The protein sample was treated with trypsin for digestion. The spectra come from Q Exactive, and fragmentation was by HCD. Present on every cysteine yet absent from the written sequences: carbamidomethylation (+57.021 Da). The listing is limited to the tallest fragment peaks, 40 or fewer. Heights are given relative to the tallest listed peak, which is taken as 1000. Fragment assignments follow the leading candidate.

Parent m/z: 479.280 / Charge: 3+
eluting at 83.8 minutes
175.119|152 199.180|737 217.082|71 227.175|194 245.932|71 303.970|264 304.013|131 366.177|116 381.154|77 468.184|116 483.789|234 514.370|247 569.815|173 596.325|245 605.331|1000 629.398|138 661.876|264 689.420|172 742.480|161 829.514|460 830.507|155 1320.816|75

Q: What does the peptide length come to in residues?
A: It contains 13 residues.

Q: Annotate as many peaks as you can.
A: y1 +R 175.119, y4 +LLL 514.370, y5 +D 629.398, y6 +I 742.480, y7 +S 829.514, y8^2 +H 483.789, y10^2 +GD 569.815, y11^2 +A 605.331, y12^2 +L 661.876, b2 +LL 227.175, y11-H2O^2 596.325, a2 199.180, internal AGDH 381.154

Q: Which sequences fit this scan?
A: LLAGDHSIDLLLR [99%]

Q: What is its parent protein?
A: SPARC-like protein 1 (SPARCL1, Q3SYW7), residues 557 to 569.